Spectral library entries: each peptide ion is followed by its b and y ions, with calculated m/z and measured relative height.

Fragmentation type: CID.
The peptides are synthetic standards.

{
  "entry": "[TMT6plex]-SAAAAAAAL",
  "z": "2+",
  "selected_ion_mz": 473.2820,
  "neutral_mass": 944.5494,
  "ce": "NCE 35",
  "peaks": [[416.250, 999, "y5"], [743.425, 500, "b7"], [629.362, 333, "y8"], [388.239, 250, "b2"], [459.276, 250, "b3"], [203.139, 167, "y2"], [672.388, 167, "b6"], [274.176, 83, "y3"], [530.314, 83, "b4"], [601.351, 83, "b5"], [814.462, 83, "b8"]]
}

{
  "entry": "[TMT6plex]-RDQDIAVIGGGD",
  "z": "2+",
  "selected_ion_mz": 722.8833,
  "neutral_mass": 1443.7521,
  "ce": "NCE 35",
  "peaks": [[514.290, 999, "b7^2+"], [570.832, 879, "b8^2+"], [464.756, 749, "b6^2+"], [1027.573, 639, "b7"], [744.384, 579, "b4"], [656.365, 490, "b11^2+"], [627.854, 440, "b10^2+"], [599.343, 380, "b9^2+"], [928.505, 310, "b6"], [501.298, 240, "b2"], [418.193, 220, "y5"], [1140.657, 210, "b8"], [857.468, 200, "b5"], [701.383, 150, "y8"], [248.088, 100, "y3"], [305.109, 90, "y4"], [629.357, 70, "b3"], [944.468, 70, "y10"], [1197.679, 70, "b9"], [517.262, 60, "y6"], [588.299, 60, "y7"], [386.271, 50, "b1"], [816.410, 10, "y9"]]
}